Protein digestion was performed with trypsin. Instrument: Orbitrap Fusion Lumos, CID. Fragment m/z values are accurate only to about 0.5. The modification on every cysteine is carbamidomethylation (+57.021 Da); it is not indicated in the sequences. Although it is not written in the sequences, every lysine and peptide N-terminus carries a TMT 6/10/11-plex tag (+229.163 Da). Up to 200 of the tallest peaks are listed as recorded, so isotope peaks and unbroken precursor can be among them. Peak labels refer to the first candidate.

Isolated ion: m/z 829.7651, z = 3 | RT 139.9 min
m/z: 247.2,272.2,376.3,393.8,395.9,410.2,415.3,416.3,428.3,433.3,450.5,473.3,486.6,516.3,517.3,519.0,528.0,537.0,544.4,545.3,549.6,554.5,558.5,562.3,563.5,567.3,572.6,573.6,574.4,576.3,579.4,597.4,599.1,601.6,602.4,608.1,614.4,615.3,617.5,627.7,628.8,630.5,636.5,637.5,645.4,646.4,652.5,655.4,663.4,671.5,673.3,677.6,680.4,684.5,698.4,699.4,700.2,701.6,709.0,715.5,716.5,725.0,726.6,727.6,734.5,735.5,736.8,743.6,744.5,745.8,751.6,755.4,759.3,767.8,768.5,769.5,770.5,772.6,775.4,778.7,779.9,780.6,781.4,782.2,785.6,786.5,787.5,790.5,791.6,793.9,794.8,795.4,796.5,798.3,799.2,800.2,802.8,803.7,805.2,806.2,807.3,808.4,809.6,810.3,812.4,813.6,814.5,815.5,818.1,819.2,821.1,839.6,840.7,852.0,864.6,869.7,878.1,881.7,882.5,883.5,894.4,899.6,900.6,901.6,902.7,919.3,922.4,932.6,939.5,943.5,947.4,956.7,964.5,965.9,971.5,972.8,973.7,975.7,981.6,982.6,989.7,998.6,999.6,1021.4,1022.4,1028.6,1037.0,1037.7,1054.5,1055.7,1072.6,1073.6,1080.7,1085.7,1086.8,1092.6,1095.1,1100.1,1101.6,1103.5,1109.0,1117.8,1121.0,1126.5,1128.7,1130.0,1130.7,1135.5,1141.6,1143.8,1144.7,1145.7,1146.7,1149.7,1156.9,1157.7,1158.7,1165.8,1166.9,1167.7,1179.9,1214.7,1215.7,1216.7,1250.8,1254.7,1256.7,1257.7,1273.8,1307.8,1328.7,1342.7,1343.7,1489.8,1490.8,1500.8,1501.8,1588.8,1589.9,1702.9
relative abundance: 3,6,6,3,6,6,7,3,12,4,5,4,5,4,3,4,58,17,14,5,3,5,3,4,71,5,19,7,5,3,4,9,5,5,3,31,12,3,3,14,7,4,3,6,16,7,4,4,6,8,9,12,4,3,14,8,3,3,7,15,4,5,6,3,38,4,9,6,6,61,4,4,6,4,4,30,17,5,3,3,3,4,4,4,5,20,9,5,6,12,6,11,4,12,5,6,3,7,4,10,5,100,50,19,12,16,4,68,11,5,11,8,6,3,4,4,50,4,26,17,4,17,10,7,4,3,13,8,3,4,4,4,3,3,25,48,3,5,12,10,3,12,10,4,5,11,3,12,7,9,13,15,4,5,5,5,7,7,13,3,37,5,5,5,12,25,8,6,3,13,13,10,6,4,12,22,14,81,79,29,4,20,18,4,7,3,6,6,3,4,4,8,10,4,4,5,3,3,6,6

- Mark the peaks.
  272.2: y2
428.3: y3
614.4: y5
715.5: y6
786.5: y7
899.6: y8
998.6: y9
1273.8: y11
673.3: y12^2
922.4: y16^2
972.8: y17^2
734.5: y19^3
415.3: b2
544.4: b3
645.4: b4
808.4: b5
971.5: b6
1072.6: b7
537.0: b7^2
1143.8: b8
1214.7: b9
608.1: b9^2
1342.7: b10
1489.8: b11
745.8: b11^2
1588.8: b12
1109.0: b18^2
597.4: y5-NH3
698.4: y6-NH3
769.5: y7-NH3
882.5: y8-NH3
981.6: y9-NH3
878.1: b14-H2O^2
545.3: b3 M+1
615.3: y5 M+1
646.4: b4 M+1
699.4: y6-NH3 M+1
716.5: y6 M+1
770.5: y7-NH3 M+1
787.5: y7 M+1
809.6: b5 M+1
883.5: y8-NH3 M+1
900.6: y8 M+1
1215.7: b9 M+1
1490.8: b11 M+1

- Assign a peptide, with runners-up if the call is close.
  GQETYYTAAQFVIATGERPR
Est. probability: 99%
Other contenders: none in contention